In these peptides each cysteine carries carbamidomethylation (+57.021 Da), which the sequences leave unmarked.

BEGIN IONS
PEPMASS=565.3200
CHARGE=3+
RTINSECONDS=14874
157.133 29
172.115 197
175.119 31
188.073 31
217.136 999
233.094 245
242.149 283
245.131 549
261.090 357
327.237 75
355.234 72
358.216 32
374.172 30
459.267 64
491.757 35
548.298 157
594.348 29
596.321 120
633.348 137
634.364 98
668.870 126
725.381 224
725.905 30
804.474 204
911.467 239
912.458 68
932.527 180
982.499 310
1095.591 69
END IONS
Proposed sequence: MLLAGLLASVEHGLNR
Assignment confidence: highly likely
Could also be: MLIAGLLASVEHGLNR [less likely]
Mass alone cannot separate the I and L versions.
Monoisotopic mass: 1692.9345 Da
Precursor error: +2.2 ppm
Cleavages seen: 9 of 15
Protein's organism: Pseudomonas putida
Precursor neutral mass: 1692.938 Da
Residues the ladder does not order: M1-L2, G5-L6, S9-E11, G13-N15
Assigned peaks, taking the likeliest candidate:
175.12: y1 +R
459.27: y4 +GLN
596.32: y5 +H
911.47: y8 +SVE
982.50: y9 +A
491.76: y9^2
1095.59: y10 +L
548.30: y10^2
633.35: y12^2 +GL
668.87: y13^2 +A
245.13: b2 +ML
358.22: b3 +L
217.14: a2
242.15: internal LAG
355.23: internal LLAG

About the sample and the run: Source organism: Pseudomonas putida KT2440. Sample conditions: strain: PaW85 (KT2440 isogenic); material: whole cells; genotype: wild type; medium: M9 glucose + casamino acids; time: mid-log phase. The protein sample was treated with trypsin for digestion. MS instrument: LTQ Orbitrap XL.